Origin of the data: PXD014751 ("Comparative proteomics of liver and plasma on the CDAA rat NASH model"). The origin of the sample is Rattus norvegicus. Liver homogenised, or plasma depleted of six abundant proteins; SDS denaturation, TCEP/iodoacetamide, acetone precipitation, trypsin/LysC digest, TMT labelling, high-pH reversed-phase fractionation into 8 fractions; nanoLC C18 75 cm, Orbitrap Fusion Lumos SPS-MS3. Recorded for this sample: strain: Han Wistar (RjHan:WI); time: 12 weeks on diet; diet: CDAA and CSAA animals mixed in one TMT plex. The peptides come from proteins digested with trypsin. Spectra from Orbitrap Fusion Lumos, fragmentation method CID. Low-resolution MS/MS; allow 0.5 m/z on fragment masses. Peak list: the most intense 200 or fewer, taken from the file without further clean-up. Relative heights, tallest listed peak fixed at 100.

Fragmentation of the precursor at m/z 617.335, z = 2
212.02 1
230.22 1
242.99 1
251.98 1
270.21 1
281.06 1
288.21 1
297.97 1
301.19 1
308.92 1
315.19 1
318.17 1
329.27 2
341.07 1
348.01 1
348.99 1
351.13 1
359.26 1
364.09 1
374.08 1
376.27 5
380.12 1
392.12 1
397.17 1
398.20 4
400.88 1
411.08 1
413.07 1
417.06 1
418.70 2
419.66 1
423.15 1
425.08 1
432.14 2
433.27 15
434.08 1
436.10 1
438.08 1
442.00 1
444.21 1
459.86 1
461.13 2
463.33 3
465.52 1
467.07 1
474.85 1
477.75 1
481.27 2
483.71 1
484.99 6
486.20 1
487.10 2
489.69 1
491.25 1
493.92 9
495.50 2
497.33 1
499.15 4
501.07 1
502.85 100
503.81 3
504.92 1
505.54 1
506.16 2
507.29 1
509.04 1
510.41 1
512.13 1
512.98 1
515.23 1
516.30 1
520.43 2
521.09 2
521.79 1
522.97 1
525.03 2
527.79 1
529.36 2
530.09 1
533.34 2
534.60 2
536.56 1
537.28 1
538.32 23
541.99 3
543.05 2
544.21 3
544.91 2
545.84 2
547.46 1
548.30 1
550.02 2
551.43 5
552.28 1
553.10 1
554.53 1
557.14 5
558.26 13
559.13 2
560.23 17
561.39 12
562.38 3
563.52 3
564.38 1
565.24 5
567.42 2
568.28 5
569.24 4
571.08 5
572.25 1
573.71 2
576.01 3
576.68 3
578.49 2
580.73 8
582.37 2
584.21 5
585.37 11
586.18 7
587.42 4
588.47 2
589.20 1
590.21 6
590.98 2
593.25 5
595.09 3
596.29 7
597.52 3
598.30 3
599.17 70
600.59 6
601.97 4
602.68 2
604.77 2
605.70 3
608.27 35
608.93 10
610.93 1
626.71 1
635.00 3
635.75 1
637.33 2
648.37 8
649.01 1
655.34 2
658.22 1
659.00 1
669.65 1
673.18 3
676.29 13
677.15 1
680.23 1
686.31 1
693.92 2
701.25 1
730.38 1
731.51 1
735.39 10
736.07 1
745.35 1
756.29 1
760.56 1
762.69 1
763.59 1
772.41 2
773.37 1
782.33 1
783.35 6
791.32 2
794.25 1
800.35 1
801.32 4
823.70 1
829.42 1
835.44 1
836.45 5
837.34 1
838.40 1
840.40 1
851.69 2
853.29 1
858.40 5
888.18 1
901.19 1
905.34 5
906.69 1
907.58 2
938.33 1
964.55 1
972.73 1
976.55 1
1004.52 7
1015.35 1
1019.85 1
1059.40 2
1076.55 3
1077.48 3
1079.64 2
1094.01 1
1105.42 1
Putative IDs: {"ASAPATSSQGK(tmt)": "99%"}
Calculated monoisotopic mass: 1232.6564 Da | Intensity explained: 38% | Bonds covered: 7 of 10 | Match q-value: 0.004 | Measured neutral mass: 1232.655 Da | Order not fixed by the main ion series: A1-S2, P4-A5, S8-Q9
What each peak is: y1 at 376.27; b5 at 398.20; y2 at 433.27; y2 M+1 at 434.08; b6-H2O at 481.27; y8-H2O²⁺ at 493.92; b6 at 499.15; y8²⁺ at 502.85; y9²⁺ at 538.32; a7 at 558.26; b7-H2O at 568.28; p-H2O²⁺ at 608.27; y4 at 648.37; b8-H2O at 655.34; y5 at 735.39; b9-H2O at 783.35; b9 at 801.32; y6 at 836.45; y6 M+1 at 837.34; b10 at 858.40; y8 at 1004.52